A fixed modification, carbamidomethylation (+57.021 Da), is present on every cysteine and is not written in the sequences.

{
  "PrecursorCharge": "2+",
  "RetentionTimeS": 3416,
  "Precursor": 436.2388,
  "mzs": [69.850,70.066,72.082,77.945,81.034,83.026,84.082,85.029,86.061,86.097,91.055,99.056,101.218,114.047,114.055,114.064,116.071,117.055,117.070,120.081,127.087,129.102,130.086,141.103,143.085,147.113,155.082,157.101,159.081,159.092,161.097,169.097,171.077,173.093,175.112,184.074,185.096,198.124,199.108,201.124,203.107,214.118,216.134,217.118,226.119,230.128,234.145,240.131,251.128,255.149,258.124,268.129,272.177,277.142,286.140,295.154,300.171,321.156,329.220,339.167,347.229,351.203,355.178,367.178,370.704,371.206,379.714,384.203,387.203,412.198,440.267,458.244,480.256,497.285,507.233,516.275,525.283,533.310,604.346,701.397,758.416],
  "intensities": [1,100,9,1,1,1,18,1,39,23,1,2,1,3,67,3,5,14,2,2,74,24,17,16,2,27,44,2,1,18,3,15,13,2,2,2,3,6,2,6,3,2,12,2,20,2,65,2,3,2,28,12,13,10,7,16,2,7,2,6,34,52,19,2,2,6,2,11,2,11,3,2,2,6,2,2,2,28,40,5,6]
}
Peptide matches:
#1 [+42.0106]-AGPAWISK [99%]
Chemical formula: C41H62N10O11 | Error: +3.5 ppm | Backbone bonds with an ion: 7 of 7 | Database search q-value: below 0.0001 | Source protein: Isocitrate dehydrogenase [NAD] subunit, mitochondrial (IDH3A, A0ABI7Z6N7) | Protein positions: 2-9 | Order not fixed by the main ion series: none
Peak assignments: 70.07 (imm P), 84.08 (imm K-NH3), 86.06 (a1+), 86.10 (imm L/I), 114.06 (b1+), 127.09 (int GP-CO), 129.10 (y1-H2O+), 130.09 (y1-NH3+), 141.10 (int PA-CO), 147.11 (y1+), 155.08 (int GP), 159.09 (imm W), 169.10 (int PA), 171.08 (b2+), 201.12 (int IS), 216.13 (y2-H2O+), 217.12 (y2-NH3+), 226.12 (int GPA), 230.13 (int AW-CO), 234.15 (y2+), 258.12 (int AW), 268.13 (b3+), 272.18 (int WI-CO), 300.17 (int WI), 321.16 (b4-H2O+), 329.22 (y3-H2O+), 339.17 (b4+), 347.23 (y3+), 351.20 (y6++), 355.18 (int PAW), 370.70 (y7-H2O++), 371.21 (int AWI), 379.71 (y7++), 387.20 (int WIS), 412.20 (int GPAW), 507.23 (b5-H2O+), 533.31 (y4+), 604.35 (y5+), 701.40 (y6+), 758.42 (y7+)

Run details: The material is from Felis catus. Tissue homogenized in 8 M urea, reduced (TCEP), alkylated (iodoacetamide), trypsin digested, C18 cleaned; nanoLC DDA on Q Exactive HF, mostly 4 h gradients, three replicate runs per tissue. Sample conditions: material: brain tissue; health: healthy. Enzymatic digestion was performed using trypsin. Acquisition: HCD on Q Exactive HF.